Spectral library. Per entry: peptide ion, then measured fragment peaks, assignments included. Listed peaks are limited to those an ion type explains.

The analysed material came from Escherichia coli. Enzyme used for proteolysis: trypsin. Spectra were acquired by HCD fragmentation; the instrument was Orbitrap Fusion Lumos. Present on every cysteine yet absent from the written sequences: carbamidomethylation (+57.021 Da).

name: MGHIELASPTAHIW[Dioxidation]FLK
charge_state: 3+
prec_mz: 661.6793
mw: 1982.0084
masses: [223.156, 242.187, 243.135, 251.151, 260.198, 326.129, 411.219, 438.244, 439.214, 568.257, 572.814, 598.992, 616.330, 617.999, 623.309, 625.337, 651.848, 655.677, 681.341, 708.391, 738.422, 752.379, 763.908, 772.912, 788.886, 821.400, 829.454, 839.411, 862.421, 875.480, 918.963, 946.518, 1047.565, 1144.619, 1231.650, 1302.686]
heights: [0.111, 0.240, 0.157, 0.129, 0.105, 0.742, 0.119, 0.160, 0.312, 0.281, 0.563, 1.000, 0.230, 0.199, 0.142, 0.166, 0.196, 0.817, 0.207, 0.239, 0.225, 0.224, 0.147, 0.724, 0.121, 0.100, 0.482, 0.333, 0.209, 0.398, 0.139, 0.172, 0.165, 0.364, 0.167, 0.104]
ann: ["HI-28 internal", "y_2-18", "IE internal", "HI internal", "y_2", "b_3", "a_4", "y_6^2", "b_4", "b_5", "y_9^2", "y_15^3", "y_10^2", "y_16^3", "b_12^2", "y_4", "y_11^2", "parent-18^3", "b_6", "y_12^2", "y_5", "b_7", "y_13-18^2", "y_13^2", "b_14^2", "b_8-18", "y_14^2", "b_8", "b_15^2", "y_6", "b_16^2", "y_7", "y_8", "y_9", "y_10", "y_11"]
P(correct): 0.90